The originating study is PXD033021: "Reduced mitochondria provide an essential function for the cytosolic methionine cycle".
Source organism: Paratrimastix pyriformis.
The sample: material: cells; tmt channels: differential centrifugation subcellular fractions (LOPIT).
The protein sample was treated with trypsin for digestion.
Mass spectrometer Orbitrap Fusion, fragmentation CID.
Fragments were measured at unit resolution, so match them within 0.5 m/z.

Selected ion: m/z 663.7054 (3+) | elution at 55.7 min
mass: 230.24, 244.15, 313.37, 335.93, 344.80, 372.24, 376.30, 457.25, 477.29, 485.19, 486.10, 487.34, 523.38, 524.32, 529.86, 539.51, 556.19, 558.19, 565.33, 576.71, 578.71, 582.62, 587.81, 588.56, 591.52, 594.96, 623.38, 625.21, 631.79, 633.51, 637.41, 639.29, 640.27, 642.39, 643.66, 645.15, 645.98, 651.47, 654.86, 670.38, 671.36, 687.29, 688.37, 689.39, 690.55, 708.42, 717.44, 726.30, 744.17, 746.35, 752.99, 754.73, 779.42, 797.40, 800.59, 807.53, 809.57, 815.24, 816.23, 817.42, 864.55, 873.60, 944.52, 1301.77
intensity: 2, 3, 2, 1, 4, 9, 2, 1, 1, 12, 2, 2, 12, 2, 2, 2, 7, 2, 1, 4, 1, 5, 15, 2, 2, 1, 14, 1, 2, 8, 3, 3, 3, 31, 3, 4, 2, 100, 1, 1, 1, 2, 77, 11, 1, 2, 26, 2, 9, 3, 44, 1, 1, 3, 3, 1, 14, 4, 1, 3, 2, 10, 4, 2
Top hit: DQQIATSAEK[TMT6plex]PNTK[TMT6plex], high
Modified residues: a TMT 6/10/11-plex tag on K10 and a TMT 6/10/11-plex tag on K14; Chemical formula: C79[13C]8H147N21[15N]2O29; Precursor error: -0.0 ppm; Intensity explained: 84%; Bond coverage: 8 of 13; Measured neutral mass: 1988.094 Da; Order not fixed by the main ion series: D1-Q2, T6-S7, P11-K14
Peak annotations: 244.15 -> b2+, 344.80 -> y4++, 372.24 -> b3+, 485.19 -> b4+, 486.10 -> b4+ iso1, 523.38 -> y5++, 556.19 -> b5+, 587.81 -> y6++, 623.38 -> y7++, 639.29 -> b6-H2O+, 642.39 -> b10-H2O++, 651.47 -> b10++, 688.37 -> y4+, 689.39 -> y4+ iso1, 708.42 -> y9-H2O++, 717.44 -> y9++, 726.30 -> b7-H2O+, 744.17 -> b7+ or y10-H2O++, 752.99 -> y10++, 797.40 -> b8-H2O+, 800.59 -> y11-H2O++, 809.57 -> y11++, 815.24 -> b8+, 816.23 -> b8+ iso1, 873.60 -> y12++, 944.52 -> b9+